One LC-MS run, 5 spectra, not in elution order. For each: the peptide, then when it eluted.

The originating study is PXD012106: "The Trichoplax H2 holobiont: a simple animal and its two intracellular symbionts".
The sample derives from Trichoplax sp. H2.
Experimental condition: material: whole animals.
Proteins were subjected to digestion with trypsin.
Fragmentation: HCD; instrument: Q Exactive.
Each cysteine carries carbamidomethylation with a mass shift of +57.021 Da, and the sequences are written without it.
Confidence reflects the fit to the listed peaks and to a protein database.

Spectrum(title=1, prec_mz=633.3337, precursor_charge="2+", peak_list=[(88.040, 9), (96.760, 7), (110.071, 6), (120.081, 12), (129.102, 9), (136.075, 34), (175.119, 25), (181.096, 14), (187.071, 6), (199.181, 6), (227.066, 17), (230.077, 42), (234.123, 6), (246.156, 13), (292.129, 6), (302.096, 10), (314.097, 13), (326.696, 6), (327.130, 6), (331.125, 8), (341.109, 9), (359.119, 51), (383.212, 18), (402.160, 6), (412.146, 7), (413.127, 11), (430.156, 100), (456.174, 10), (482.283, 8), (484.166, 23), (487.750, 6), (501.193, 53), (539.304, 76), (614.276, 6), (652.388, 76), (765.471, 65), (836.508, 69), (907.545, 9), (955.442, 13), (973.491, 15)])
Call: (+42.01)-SDNAAILGVHAR
Match confidence: 99%
Could also be: none found
Ions assigned: 88.040 imm(D) | 110.071 imm(H) | 175.119 y1 | 227.066 b2-18 | 230.077 internal DN | 246.156 y2 | 326.696 y6^2 | 331.125 a3 | 341.109 b3-18 | 359.119 b3 | 383.212 y3 | 402.160 a4 | 412.146 b4-18 | 413.127 b4-17 | 430.156 b4 | 482.283 y4 | 484.166 b5-17 | 501.193 b5 | 539.304 y5 | 614.276 b6 | 652.388 y6 | 765.471 y7 | 836.508 y8 | 907.545 y9
RT: 149.8 min

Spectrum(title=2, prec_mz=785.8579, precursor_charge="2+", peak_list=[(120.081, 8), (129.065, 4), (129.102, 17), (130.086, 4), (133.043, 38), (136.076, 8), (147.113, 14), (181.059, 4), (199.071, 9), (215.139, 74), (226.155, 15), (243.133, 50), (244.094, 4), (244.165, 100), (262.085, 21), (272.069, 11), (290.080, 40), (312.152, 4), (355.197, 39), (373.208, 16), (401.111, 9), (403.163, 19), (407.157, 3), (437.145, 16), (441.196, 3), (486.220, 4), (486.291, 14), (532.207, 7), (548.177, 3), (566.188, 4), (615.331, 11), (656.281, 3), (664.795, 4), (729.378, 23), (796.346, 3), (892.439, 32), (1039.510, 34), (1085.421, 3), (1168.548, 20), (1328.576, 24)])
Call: LECEFYNEIEPK
Match confidence: 99%
Could also be: none found
Ions assigned: 120.081 imm(F) | 129.102 y1-18 | 130.086 y1-17 | 133.043 imm(C(cam)) | 136.076 imm(Y) | 147.113 y1 | 215.139 a2 | 226.155 y2-18 | 243.133 b2 | 244.094 internal NE | 244.165 y2 | 262.085 internal EC-28 | 272.069 internal EC-18 | 290.080 internal EC | 355.197 y3-18 | 373.208 y3 | 403.163 b3 | 407.157 internal YNE | 437.145 internal CEF | 486.220 internal NEIE | 486.291 y4 | 532.207 b4 | 566.188 internal ECEF | 615.331 y5 | 656.281 y10-17^2 | 664.795 y10^2 | 729.378 y6 | 892.439 y7 | 1039.510 y8 | 1085.421 b8 | 1168.548 y9 | 1328.576 y10
RT: 195.7 min

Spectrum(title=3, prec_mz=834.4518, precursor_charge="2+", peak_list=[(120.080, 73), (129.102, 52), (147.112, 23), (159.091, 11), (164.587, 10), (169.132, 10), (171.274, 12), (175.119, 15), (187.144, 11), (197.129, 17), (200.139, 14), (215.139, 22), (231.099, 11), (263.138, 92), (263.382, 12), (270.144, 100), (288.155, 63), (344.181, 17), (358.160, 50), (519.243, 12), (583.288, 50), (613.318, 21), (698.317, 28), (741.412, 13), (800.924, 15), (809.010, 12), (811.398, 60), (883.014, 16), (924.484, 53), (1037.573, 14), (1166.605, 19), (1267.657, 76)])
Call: SSLLTELILDCLYK
Match confidence: 99%
Could also be: none found
Ions assigned: 129.102 y1-18 | 147.112 y1 | 187.144 internal LT-28 | 197.129 internal LT-18 | 215.139 internal LT | 231.099 internal TE | 270.144 b3-18 | 288.155 b3 | 344.181 internal LTE | 583.288 y4 | 613.318 b6-18 | 698.317 y5 | 811.398 y6 | 924.484 y7 | 1037.573 y8 | 1166.605 y9 | 1267.657 y10
RT: 409.1 min

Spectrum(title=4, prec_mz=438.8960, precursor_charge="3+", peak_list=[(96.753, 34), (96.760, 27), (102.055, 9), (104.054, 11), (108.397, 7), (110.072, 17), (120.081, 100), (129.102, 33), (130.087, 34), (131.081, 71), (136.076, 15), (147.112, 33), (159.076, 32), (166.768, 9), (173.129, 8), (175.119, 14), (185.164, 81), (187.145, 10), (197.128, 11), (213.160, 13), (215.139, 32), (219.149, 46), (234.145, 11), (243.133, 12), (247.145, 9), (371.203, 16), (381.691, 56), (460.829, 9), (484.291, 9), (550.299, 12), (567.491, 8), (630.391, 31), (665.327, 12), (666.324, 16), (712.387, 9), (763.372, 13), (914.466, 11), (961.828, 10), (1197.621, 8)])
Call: SAIEAMDILHSK
Match confidence: 99%
Could also be: none found
Ions assigned: 102.055 imm(E) | 104.054 imm(M) | 110.072 imm(H) | 129.102 y1-18 | 130.087 y1-17 | 131.081 a2 | 147.112 y1 | 159.076 b2 | 234.145 y2 | 371.203 y3 | 484.291 y4 | 712.387 y6 | 914.466 y8
RT: 172.3 min

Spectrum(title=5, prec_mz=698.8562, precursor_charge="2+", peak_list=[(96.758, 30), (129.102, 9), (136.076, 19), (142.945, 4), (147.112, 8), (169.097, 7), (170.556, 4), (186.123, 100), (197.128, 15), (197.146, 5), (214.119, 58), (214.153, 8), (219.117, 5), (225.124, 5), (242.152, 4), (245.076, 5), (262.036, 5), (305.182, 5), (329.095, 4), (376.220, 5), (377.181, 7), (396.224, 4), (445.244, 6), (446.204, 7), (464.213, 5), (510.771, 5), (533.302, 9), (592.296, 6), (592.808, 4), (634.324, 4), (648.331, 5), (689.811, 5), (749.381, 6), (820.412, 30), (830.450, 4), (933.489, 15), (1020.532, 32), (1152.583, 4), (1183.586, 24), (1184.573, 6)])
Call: NVYSIATDGSNKK
Match confidence: 99%
Could also be: none found
Ions assigned: 129.102 y1-18 | 136.076 imm(Y) | 147.112 y1 | 186.123 a2 | 214.119 b2 | 377.181 b3 | 446.204 b4-18 | 464.213 b4 | 510.771 y10^2 | 533.302 y5 | 592.296 y11^2 | 648.331 b6 | 749.381 b7 | 820.412 y8 | 933.489 y9 | 1020.532 y10 | 1183.586 y11
RT: 61.7 min